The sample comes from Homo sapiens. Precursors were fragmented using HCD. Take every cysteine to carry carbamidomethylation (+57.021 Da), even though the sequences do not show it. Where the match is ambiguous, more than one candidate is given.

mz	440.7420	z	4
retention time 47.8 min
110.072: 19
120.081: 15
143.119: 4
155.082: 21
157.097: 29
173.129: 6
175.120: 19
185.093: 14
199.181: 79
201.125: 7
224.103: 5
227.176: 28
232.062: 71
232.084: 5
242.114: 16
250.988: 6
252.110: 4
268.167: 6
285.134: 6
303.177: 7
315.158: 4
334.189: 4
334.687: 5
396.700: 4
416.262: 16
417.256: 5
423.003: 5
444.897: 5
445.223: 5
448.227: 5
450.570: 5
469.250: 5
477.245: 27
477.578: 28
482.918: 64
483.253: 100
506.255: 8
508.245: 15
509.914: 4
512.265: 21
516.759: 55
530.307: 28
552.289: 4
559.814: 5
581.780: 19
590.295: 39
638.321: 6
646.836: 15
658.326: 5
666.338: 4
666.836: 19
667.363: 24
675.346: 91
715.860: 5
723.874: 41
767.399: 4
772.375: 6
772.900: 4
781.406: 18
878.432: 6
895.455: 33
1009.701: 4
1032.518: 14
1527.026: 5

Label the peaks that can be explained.
y1 +R = 175.12 | y2 +Q = 303.18 | y3 +L = 416.26 | y4 +N = 530.31 | y5 +H = 667.36 | y5^2 = 334.19 | y6 +N = 781.41 | y7 +N = 895.46 | y7^2 = 448.23 | y8 +H = 1032.52 | y8^2 = 516.76 | y9^2 +F = 590.30 | y10^2 +L = 646.84 | y11^2 +G = 675.35 | y11^3 = 450.57 | y12^2 +P = 723.87 | y12^3 = 482.92 | y13^2 +S = 767.40 | b2 +LL = 227.18 | y7-NH3 = 878.43 | y8-NH3^2 = 508.25 | y9-NH3^2 = 581.78 | y10-NH3^2 = 638.32 | y11-NH3^2 = 666.84 | a2 = 199.18 | internal PG = 155.08 | internal SP-CO = 157.10 | internal LS-CO = 173.13 | internal SP = 185.09 | internal LS = 201.13 | internal SPG-H2O = 224.10 | internal SPG = 242.11 | internal HN = 252.11 | internal PGL = 268.17 | internal FH = 285.13 | internal LFHN = 512.27 | internal PGLFHN = 666.34 | imm H = 110.07 | imm F = 120.08 | y12^3 iso1 = 483.25

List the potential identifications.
{"LLSPGLFHNNHNLQR": "99%"}

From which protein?
Leucine-rich repeat-containing protein 15 (LRRC15, Q8TF66), residues 235 to 249.

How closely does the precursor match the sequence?
Calc. m/z 440.7392, error +6.3 ppm.